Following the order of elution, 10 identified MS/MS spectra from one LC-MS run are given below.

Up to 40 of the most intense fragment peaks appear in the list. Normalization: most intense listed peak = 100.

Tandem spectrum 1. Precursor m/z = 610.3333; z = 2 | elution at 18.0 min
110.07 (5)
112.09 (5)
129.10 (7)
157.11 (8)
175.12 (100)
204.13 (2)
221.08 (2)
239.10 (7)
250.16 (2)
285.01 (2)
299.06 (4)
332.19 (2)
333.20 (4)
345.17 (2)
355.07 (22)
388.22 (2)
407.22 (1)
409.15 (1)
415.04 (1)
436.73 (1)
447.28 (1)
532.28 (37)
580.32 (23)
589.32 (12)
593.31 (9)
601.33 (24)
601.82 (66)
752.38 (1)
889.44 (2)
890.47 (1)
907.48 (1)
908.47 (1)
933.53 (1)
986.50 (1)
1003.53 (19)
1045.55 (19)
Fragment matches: 175.12 [y1]; 532.28 [y10(2+)]; 345.17 [b3]; 752.38 [b8]; 889.44 [b9]; 1045.55 [b10]; 157.11 [y1-18]; 601.33 [prec-18(2+)]; 601.82 [prec-17(2+)]; 110.07 [imm. H]; 112.09 [imm. R-17]
ID: RMGPPVGGHRR [95%]

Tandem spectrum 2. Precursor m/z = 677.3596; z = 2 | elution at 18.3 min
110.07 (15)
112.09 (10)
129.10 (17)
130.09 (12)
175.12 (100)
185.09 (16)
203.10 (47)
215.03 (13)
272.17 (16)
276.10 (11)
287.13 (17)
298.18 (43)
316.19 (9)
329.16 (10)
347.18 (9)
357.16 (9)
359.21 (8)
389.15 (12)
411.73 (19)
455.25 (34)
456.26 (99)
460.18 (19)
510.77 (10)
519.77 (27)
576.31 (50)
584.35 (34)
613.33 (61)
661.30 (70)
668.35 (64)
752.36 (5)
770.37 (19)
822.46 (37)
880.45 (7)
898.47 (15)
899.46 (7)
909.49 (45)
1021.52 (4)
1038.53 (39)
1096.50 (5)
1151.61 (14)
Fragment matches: 175.12 [y1]; 272.17 [y2]; 359.21 [y3]; 456.26 [y4]; 584.35 [y5]; 822.46 [y7]; 411.73 [y7(2+)]; 909.49 [y8]; 455.25 [y8(2+)]; 1038.53 [y9]; 519.77 [y9(2+)]; 1151.61 [y10]; 576.31 [y10(2+)]; 203.10 [b2]; 316.19 [b3]; 770.37 [b7]; 898.47 [b8]; 510.77 [y9-18(2+)]; 185.09 [b2-18]; 298.18 [b3-18]; 752.36 [b7-18]; 880.45 [b8-18]; 668.35 [prec-18(2+)]; 110.07 [imm. H]; 112.09 [imm. R-17]
ID: TTIESHTKPSPR [99%]

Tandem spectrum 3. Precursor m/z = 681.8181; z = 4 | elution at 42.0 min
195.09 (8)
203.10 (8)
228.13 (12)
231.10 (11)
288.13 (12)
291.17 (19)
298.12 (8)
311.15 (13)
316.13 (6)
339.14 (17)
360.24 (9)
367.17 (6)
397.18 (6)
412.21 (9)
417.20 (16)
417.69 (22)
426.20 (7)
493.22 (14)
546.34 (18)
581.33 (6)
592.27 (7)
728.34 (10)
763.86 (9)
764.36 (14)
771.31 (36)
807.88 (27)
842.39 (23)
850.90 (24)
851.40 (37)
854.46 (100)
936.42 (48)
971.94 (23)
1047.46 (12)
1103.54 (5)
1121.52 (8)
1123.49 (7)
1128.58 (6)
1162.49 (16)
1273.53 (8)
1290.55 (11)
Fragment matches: 291.17 [y3]; 493.22 [y5]; 771.31 [y7]; 1047.46 [y9]; 1162.49 [y10]; 1290.55 [y11]; 195.09 [b2]; 851.40 [b8]; 426.20 [b8(2+)]; 1273.53 [y11-17]; 367.17 [b7-17(2+)]; 417.20 [b8-18(2+)]; 417.69 [b8-17(2+)]
ID: HGKPTDNTPATWKQDYIDYSDSGK [90%]

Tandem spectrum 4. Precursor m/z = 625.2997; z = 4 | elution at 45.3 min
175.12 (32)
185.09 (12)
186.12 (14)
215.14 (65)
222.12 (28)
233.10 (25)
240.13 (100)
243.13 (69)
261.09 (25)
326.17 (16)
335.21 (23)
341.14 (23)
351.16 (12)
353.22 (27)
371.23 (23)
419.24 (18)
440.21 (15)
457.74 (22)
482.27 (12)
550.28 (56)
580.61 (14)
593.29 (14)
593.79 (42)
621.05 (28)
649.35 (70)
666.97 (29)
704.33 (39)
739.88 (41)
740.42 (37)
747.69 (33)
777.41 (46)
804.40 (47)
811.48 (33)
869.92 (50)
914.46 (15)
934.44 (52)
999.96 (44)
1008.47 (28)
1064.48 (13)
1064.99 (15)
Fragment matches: 175.12 [y1]; 419.24 [y3]; 550.28 [y4]; 649.35 [y5]; 777.41 [y6]; 914.46 [y7]; 457.74 [y7(2+)]; 739.88 [y12(2+)]; 804.40 [y13(2+)]; 869.92 [y14(2+)]; 934.44 [y15(2+)]; 999.96 [y16(2+)]; 666.97 [y16(3+)]; 1064.48 [y17(2+)]; 747.69 [y18(3+)]; 371.23 [b3]; 240.13 [b2-18]; 353.22 [b3-18]; 621.05 [prec-17(4+)]; 215.14 [int. LE-28]; 233.10 [int. EM-28]; 243.13 [int. LE]; 261.09 [int. EM]
ID: EKLEMEMEAARHEHQVMLMR [99%]

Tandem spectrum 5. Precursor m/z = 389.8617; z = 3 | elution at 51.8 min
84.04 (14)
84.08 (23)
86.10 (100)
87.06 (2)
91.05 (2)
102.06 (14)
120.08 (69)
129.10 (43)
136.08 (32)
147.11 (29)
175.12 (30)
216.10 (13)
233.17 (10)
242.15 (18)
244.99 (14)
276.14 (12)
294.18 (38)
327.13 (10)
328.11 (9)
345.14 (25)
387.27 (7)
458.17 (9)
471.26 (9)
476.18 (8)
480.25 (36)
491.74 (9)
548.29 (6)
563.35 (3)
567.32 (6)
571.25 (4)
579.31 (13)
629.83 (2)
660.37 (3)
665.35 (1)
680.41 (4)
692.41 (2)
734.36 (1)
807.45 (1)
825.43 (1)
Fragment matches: 147.11 [y1]; 294.18 [y2]; 480.25 [y4]; 579.31 [y5]; 216.10 [b2]; 345.14 [b3]; 476.18 [b4]; 129.10 [y1-18]; 327.13 [b3-18]; 328.11 [b3-17]; 458.17 [b4-18]; 571.25 [b5-18]; 84.04 [imm. E-18]; 84.08 [imm. K-17]; 86.10 [imm. L/I]; 102.06 [imm. E]; 120.08 [imm. F]
ID: QSEMLVGEFK [99%]

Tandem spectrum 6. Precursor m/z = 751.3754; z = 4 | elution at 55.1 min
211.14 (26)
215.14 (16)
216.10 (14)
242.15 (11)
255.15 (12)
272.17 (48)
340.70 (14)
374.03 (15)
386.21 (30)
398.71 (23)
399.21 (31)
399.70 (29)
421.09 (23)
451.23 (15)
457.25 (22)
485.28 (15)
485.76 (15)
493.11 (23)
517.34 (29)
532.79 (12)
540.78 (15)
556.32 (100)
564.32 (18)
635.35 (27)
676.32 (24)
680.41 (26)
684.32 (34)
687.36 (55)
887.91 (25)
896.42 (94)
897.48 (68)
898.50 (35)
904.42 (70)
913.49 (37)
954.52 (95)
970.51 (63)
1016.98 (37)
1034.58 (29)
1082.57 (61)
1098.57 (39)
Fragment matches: 272.17 [y2]; 386.21 [y3]; 556.32 [y5]; 913.49 [y8]; 457.25 [y8(2+)]; 970.51 [y9]; 485.76 [y9(2+)]; 1098.57 [y10]; 676.32 [b14(2+)]; 896.42 [b19(2+)]; 255.15 [y2-17]; 1034.58 [y10-64]; 887.91 [b19-17(2+)]
ID: GMQGPPHPHGIQGGPASQGIQGPLM[Oxidation]GLNPR [85%]; or something unlisted [15%]

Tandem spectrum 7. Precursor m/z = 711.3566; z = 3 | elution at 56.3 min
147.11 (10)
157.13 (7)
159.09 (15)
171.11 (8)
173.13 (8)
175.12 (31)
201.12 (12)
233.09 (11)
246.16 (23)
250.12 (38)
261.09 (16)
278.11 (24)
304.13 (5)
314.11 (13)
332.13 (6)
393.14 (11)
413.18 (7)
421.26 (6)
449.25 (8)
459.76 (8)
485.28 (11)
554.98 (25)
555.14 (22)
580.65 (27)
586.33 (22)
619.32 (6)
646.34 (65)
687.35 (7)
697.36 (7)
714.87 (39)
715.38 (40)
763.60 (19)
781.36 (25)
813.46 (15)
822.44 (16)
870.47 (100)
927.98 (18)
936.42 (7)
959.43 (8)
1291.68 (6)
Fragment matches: 175.12 [y1]; 459.76 [y7(2+)]; 1291.68 [y10]; 646.34 [y10(2+)]; 714.87 [y11(2+)]; 870.47 [y14(2+)]; 580.65 [y14(3+)]; 927.98 [y15(2+)]; 278.11 [b2]; 393.14 [b3]; 261.09 [b2-17]; 250.12 [a2]; 449.25 [int. PTLH]; 715.38 [y11(2+) iso1]
ID: NYDPTLHPFEVPREYVR [90%]

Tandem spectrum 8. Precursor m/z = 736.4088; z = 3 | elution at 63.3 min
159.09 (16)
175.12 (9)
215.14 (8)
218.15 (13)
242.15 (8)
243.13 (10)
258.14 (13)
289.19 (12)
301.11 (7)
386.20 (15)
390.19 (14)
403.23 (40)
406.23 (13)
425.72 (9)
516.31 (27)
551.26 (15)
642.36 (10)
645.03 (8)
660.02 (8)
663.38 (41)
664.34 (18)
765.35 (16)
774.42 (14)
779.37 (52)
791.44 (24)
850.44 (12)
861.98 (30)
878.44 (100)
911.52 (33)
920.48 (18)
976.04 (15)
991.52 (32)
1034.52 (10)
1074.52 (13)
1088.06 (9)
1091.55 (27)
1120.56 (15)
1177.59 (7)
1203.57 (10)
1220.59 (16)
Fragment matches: 406.23 [y4]; 642.36 [y6]; 861.98 [y15(2+)]; 911.52 [y16(2+)]; 258.14 [b3]; 386.20 [b4]
ID: SGLQVEDLNRLNIIHVTGTK [90%]

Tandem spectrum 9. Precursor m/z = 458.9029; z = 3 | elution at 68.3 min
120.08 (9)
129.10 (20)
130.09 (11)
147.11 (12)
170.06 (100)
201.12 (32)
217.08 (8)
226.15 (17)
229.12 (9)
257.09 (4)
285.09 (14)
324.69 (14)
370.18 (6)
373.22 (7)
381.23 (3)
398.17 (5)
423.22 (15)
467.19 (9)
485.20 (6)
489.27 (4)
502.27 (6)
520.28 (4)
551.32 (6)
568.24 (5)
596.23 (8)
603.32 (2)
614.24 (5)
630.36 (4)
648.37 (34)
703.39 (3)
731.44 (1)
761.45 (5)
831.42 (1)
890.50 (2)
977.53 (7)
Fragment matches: 147.11 [y1]; 648.37 [y5]; 324.69 [y5(2+)]; 761.45 [y6]; 381.23 [y6(2+)]; 614.24 [b6]; 129.10 [y1-18]; 130.09 [y1-17]; 630.36 [y5-18]; 596.23 [b6-18]; 502.27 [int. FPEK]; 120.08 [imm. F]
ID: EASPDNLFPEKK [85%]; or EASPDNLPFEKK [5%]
The order of two neighbouring residues is in doubt.

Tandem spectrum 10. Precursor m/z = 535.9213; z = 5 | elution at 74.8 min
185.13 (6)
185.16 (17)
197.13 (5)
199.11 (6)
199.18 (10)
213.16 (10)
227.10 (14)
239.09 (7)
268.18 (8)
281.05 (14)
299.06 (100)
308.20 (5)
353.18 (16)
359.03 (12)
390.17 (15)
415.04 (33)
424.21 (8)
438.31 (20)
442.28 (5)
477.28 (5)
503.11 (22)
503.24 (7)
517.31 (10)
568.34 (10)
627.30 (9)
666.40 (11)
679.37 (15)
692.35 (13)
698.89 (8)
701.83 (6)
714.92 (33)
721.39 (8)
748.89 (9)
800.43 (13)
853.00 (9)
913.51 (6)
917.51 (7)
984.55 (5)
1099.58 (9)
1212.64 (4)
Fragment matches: 568.34 [y9(2+)]; 666.40 [y11(2+)]; 714.92 [y12(2+)]; 853.00 [y14(2+)]; 917.51 [y15(2+)]; 438.31 [b4]; 268.18 [b5(2+)]; 308.20 [b3-17]
ID: KVPIPPIPEYLPPVNLIHRDVLR [90%]

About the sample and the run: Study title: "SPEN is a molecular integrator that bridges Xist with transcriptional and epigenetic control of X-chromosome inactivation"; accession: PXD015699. Sample species: Mus musculus. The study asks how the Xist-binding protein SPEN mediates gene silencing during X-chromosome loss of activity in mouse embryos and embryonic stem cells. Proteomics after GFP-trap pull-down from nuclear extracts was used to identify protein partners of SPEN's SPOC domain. Sample conditions: material: nuclear extract; extract: GFP-trap immunoprecipitate. Digestion protease: trypsin. Instrument: Q Exactive HF-X; fragmentation: HCD.